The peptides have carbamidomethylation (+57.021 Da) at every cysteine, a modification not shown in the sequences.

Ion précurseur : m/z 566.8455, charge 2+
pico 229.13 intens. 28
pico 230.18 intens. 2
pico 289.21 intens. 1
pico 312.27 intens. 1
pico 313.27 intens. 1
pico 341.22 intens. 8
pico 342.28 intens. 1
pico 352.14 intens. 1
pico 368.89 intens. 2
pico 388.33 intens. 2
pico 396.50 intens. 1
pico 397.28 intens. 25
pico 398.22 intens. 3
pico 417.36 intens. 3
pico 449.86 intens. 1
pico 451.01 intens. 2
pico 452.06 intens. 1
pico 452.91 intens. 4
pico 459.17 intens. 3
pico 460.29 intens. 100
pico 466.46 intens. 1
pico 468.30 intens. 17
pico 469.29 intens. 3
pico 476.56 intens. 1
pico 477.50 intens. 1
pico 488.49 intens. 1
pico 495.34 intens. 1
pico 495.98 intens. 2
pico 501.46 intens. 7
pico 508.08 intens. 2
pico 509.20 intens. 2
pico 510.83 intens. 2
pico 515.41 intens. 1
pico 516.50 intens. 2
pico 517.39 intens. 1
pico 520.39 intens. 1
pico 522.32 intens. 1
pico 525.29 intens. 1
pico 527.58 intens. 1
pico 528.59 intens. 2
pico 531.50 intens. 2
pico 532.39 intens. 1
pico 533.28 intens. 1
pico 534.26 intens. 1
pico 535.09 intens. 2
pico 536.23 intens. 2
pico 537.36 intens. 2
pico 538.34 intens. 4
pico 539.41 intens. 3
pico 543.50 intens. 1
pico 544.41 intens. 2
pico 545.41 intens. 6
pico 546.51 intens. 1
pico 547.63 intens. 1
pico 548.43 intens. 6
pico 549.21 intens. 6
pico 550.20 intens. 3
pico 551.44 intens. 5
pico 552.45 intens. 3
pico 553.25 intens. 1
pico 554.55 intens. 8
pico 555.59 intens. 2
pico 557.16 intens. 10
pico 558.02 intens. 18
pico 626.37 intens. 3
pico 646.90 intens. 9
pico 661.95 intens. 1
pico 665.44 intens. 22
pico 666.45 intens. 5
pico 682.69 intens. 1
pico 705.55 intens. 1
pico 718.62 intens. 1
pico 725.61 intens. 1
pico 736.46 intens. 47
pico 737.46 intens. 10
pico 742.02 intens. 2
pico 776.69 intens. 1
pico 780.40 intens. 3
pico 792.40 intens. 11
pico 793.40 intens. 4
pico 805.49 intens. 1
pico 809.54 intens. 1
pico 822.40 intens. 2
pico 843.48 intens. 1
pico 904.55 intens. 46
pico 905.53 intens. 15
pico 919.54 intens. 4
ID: RLAPGAVAPAPL
ID confidence: confident, 99%
Alternatives: none in contention
Mods: none | Formula: C52H89N15O13 | Backbone bonds with an ion: 4 of 11 | From protein: tRNA (adenine(58)-N(1))-methyltransferase TrmI (trmI, P9WFZ1) | Protein positions: 260-271 | Organism: Mycobacterium tuberculosis | Precursor neutral mass: 1131.676 Da | Order not fixed by the main ion series: R1-A3, P4-V7, P9-A10, P11-L12
Annotated peaks: 229.13 y2; 397.28 y4; 468.30 y5; 792.40 y9; 341.22 b3; 665.44 b7; 736.46 b8; 904.55 b10; 548.43 b6-H2O; 538.34 a6; 558.02 precursor-H2O^2; 398.22 y4 isotope; 469.29 y5 isotope; 666.45 b7 isotope; 737.46 b8 isotope; 793.40 y9 isotope; 905.53 b10 isotope

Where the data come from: The sample was sourced from Mycobacterium tuberculosis variant bovis BCG. The sample: strain: BCG; material: membrane vesicles; extract: SDS-PAGE in-gel tryptic digest. Proteins were proteolysed with trypsin. Measured on LTQ Orbitrap Velos Pro. Expect fragment mass errors of up to 0.5 m/z.